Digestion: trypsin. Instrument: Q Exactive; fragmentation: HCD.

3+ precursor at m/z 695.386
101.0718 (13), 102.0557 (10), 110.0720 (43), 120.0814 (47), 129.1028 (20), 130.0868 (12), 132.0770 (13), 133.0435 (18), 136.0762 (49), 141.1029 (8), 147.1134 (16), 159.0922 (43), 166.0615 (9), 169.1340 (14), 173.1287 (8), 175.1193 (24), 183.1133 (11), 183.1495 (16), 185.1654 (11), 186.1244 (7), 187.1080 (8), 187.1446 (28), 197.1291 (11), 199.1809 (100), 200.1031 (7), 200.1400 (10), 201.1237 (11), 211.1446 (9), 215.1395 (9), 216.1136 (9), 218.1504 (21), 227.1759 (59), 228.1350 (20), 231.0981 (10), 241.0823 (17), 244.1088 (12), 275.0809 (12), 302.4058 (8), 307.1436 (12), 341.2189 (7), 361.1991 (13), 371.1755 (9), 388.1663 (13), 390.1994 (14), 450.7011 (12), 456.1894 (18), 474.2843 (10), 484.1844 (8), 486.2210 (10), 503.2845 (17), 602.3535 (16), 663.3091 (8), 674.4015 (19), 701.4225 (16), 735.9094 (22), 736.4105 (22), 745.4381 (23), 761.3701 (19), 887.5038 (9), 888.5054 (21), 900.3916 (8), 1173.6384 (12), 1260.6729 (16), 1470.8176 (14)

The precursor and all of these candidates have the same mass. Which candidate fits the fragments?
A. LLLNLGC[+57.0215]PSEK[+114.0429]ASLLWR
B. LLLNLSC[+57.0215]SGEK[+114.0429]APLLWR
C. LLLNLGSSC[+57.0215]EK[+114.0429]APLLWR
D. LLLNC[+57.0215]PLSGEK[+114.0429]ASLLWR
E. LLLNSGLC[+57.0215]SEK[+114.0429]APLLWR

(D)
The matched b and y ions number 6 for A, 4 for B, 4 for C, 10 for D and 4 for E.

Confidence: 99%
Explained peaks: 102.0557 imm. E, 133.0435 imm. C(cam), 159.0922 imm. W, 175.1193 y1, 199.1809 a2, 227.1759 b2, 341.2189 int. LLN, 361.1991 y2, 371.1755 int. C[+57.0215]PL, 388.1663 int. LNC[+57.0215], 474.2843 y3, 674.4015 y5, 735.9094 y12++, 736.4105 y12++ isotope, 745.4381 y6, 1173.6384 y9, 1260.6729 y10, 1470.8176 y12
Further peaks fit a co-eluting peptide: EEGWWVVIGDAK [z=2] - 147.1134 y1, 218.1504 y2, 390.1994 y4, 503.2845 y5, 602.3535 y6, 701.4225 y7, 887.5038 y8